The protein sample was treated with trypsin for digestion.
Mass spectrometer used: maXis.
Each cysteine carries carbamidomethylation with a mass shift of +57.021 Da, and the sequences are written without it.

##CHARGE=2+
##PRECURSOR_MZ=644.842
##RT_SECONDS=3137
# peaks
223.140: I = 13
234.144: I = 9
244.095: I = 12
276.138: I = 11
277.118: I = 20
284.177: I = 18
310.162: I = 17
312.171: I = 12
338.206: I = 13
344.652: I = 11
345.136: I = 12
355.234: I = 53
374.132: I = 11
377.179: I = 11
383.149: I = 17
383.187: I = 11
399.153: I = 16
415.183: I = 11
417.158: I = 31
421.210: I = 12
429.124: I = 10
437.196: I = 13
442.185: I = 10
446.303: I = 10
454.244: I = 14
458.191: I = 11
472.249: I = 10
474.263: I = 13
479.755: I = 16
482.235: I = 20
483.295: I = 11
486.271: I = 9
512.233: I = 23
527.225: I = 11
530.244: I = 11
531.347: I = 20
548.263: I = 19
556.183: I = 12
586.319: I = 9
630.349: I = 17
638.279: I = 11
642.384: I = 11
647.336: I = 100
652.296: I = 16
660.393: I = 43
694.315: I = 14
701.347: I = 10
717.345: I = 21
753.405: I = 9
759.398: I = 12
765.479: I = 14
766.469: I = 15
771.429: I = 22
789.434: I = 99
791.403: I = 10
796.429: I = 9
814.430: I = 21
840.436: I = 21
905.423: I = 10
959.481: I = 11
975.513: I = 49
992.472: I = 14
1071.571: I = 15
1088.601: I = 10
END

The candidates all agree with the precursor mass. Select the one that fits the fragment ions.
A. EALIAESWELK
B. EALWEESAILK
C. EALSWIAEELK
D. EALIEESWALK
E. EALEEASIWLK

Option B, EALWEESAILK.

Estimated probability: 99%
Ion assignments: 531.347 y5, 660.393 y6 +E, 789.434 y7 +E, 975.513 y8 +W, 1088.601 y9 +L, 642.384 y6-H2O, 771.429 y7-H2O, 479.755 y8-NH3^2+, 1071.571 y9-NH3, 482.235 b4-H2O, 417.158 internal EESA